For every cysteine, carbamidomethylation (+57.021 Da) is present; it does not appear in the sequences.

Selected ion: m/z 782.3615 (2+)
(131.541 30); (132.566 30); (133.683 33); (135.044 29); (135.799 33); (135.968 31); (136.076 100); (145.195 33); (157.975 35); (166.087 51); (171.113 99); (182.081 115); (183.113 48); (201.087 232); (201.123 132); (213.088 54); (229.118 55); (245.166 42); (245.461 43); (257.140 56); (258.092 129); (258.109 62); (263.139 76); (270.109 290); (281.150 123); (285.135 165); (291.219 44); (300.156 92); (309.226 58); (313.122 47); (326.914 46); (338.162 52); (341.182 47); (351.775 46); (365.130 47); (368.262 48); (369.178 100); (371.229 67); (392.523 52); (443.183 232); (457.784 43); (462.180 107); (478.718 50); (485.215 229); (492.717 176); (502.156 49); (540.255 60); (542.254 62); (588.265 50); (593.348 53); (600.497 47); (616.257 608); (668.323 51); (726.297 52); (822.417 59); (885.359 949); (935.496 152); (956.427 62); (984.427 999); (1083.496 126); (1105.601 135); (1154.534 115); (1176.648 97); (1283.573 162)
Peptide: HFAEMPGDVVAEVY [0.99]
PTMs: none
Monoisotopic mass: 1562.7075 Da
Error: +0.6 ppm
Matched intensity: 72%
Bond coverage: 9 of 13
Source protein: Cytokinesis defective protein 7 (cyk-7, P34325)
Protein positions: 189-202
Organism: Caenorhabditis elegans
Neutral mass: 1562.708 Da
Explained peaks: y1+ 182.081; y2+ 281.150; b2+ 285.135; b4+ 485.215; b5+ 616.257; b8+ 885.359; b8++ 443.183; b9+ 984.427; b9++ 492.717; b10+ 1083.496; b10++ 542.254; b11+ 1154.534; b12+ 1283.573; y2-H2O+ 263.139; b3-H2O+ 338.162; a2+ 257.140; a5+ 588.265; a9+ 956.427; internal VA 171.113; internal AE 201.087; internal EV-CO 201.123; internal EV 229.118; internal PGD 270.109; internal VAE 300.156; internal PGDV 369.178; imm. Y 136.076

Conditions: Species: Caenorhabditis elegans. Experimental condition: strain: syp-4::ha(ie29); gfp::cosa-1(meIs8); genotype: HA-tagged SYP-4, GFP-tagged COSA-1; material: meiotic nuclei from germline; time: young adult (48 hours after L1); medium: peptone-enriched nematode growth medium with E. coli OP50; treatment: bait: anti-HA antibody (SYP-4::HA); extract: anti-HA immunoprecipitation, in-gel digestion. Proteolysis was carried out with chymotrypsin.